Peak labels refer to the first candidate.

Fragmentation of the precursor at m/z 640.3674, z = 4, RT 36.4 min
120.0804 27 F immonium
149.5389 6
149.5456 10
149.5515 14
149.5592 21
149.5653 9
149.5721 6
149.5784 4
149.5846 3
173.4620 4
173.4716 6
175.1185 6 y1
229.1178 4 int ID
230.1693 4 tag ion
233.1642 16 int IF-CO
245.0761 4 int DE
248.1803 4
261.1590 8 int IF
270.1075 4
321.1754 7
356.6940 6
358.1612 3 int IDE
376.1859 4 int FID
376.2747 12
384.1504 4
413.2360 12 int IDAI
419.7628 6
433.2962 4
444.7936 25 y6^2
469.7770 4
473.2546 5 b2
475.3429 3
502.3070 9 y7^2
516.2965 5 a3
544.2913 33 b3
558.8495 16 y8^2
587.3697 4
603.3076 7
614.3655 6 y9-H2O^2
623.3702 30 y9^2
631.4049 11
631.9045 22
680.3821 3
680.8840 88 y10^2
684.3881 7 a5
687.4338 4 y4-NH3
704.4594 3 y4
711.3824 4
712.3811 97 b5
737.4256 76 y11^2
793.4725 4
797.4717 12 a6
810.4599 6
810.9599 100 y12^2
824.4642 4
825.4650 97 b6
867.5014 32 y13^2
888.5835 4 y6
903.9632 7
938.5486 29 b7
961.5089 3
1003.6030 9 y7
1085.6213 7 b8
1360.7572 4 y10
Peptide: (+229.16)-ENAPAIIFIDEIDAIATK(+229.16)R
Certainty: high
Molecular formula: C110[13C]8H194N26[15N]2O34 | Calculated mass: 2557.4521 Da | Precursor error: -4.5 ppm | Intensity explained: 79% | Cleavages seen: 13 of 18 | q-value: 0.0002 | Measured neutral mass: 2557.440 Da

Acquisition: Source species: Thermochaetoides thermophila. The protein sample was treated with trypsin for digestion. The peptide ions were fragmented by HCD; the mass spectrometer was Q Exactive Plus.